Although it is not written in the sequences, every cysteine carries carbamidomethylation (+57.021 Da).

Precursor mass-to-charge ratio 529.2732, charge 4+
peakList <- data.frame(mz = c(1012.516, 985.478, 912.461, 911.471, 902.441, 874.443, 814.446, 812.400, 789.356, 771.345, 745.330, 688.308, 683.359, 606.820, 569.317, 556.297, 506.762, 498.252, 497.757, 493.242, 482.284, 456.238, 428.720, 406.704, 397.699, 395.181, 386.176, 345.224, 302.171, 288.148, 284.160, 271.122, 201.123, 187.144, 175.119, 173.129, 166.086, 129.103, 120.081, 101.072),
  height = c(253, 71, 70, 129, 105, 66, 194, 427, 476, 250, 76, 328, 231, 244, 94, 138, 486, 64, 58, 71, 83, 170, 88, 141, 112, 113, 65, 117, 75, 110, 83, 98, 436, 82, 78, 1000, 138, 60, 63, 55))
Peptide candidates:
1. MRPSTDTITVTVENSHGLR - confident, 99%
Modifications: none
Chemical formula: C87H148N28O31S
Calculated mass: 2113.0586 Da
Precursor error: +2.4 ppm
Bond coverage: 13 of 18
Residues whose order the peaks leave open: M1-R2, P3-D6, G17-L18
Assignments: internal TV-CO 173.129 | y(9)²⁺ 506.762 | b(7) 789.356 | internal TV 201.123 | y(7) 812.400 | b(6) 688.308 | y(9) 1012.516 | b(7)-H2O 771.345 | y(11)²⁺ 606.820 | y(6) 683.359 | y(8)²⁺ 456.238 | y(7)²⁺ 406.704 | y(10)²⁺ 556.297 | y(8) 911.471 | y(3) 345.224 | b(7)²⁺ 395.181 | y(7)-H2O²⁺ 397.699 | b(2) 288.148 | b(8) 902.441 | b(2)-NH3 271.122 | y(5) 569.317 | internal TVT-H2O 284.160 | y(4) 482.284 | y(1) 175.119 | internal TVT 302.171 | b(9)-H2O²⁺ 493.242 | b(9)-H2O 985.478 | a(8) 874.443 | b(7)-H2O²⁺ 386.176 | y(9)-NH3²⁺ 498.252 | y(9)-H2O²⁺ 497.757

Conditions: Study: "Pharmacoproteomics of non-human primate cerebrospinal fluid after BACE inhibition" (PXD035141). Sample source (organism): Macaca mulatta. Conditions of this sample: material: cerebrospinal fluid. Proteolysis was carried out with trypsin. Mass spectrometer Q Exactive, fragmentation HCD.